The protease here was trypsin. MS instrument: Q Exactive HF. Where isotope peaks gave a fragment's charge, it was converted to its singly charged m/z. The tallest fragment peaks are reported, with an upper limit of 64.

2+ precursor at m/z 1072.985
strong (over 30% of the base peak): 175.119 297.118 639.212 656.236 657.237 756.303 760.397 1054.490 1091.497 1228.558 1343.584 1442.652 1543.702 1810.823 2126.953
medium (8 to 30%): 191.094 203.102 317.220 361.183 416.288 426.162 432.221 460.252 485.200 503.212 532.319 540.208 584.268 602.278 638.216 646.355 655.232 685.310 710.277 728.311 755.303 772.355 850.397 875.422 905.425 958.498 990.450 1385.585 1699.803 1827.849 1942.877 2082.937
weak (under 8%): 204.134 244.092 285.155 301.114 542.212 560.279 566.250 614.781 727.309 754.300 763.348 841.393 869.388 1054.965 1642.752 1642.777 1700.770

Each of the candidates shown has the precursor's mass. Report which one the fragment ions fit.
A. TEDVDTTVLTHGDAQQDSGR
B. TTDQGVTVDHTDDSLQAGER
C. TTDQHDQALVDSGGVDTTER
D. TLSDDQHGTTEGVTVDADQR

B, sequence TTDQGVTVDHTDDSLQAGER.

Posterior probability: 99%
Peak assignments:
y1+ 175.119
b2+ 203.102
internal DQ 244.092
internal QGV 285.155
internal DQG 301.114
y3+ 361.183
y4+ 432.221
b5-H2O+ 485.200
b5+ 503.212
y5+ 560.279
b6-H2O+ 584.268
b6+ 602.278
y11++ 614.781
b7-H2O+ 685.310
y7+ 760.397
y14-H2O++ 763.348
y14++ 772.355
y16-H2O++ 841.393
y16++ 850.397
y8+ 875.422
y17-H2O++ 905.425
y9+ 990.450
b10+ 1054.490
y10+ 1091.497
y11+ 1228.558
y12+ 1343.584
b13+ 1385.585
y13+ 1442.652
y14+ 1543.702
y15+ 1642.777
y16+ 1699.803
y17-NH3+ 1810.823
y17+ 1827.849
y18+ 1942.877